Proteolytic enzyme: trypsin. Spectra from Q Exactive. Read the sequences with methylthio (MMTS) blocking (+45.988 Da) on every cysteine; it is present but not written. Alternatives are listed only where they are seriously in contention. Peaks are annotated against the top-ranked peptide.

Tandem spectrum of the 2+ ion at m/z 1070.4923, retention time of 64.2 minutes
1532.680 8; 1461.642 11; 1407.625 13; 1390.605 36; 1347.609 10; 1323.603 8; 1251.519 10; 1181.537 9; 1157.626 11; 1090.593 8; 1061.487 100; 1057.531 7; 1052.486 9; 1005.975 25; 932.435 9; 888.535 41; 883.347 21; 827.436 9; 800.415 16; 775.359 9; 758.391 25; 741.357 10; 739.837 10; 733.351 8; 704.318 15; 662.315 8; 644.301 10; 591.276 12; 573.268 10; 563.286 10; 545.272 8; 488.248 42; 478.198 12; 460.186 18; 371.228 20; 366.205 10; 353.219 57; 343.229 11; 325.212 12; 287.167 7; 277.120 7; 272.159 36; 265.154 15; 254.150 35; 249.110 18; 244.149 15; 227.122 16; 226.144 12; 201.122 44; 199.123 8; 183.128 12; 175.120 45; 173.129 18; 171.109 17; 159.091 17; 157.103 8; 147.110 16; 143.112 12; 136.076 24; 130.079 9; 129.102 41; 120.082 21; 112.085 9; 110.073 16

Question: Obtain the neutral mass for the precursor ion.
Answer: Evaluating 2 × (m/z − 1.00728) gives 2138.970 Da.

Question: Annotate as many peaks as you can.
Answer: 120.082 -> immonium F, 136.076 -> immonium Y, 175.120 -> y1, 277.120 -> b2, 353.219 -> int. IAAP, 460.186 -> b5-18, 478.198 -> b5, 488.248 -> y4, 563.286 -> a6, 573.268 -> b6-18, 591.276 -> b6, 644.301 -> b7-18, 662.315 -> b7, 704.318 -> y12(2+), 733.351 -> b8, 739.837 -> y13(2+), 741.357 -> y7-17, 758.391 -> y7, 775.359 -> y14(2+), 932.435 -> y18(2+), 1005.975 -> y19(2+), 1061.487 -> prec-18(2+), 1181.537 -> y10, 1390.605 -> y12-17, 1407.625 -> y12, 1461.642 -> y13-17, 1532.680 -> y14-17

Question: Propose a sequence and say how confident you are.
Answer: EFSGGIAAPEYMEGGRPSER (confidence 0.99)

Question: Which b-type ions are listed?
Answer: b2, b5, b6, b7 and b8.

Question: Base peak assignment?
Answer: m/z 1061.487 is identified as prec-18(2+), representing the whole peptide after loss of water.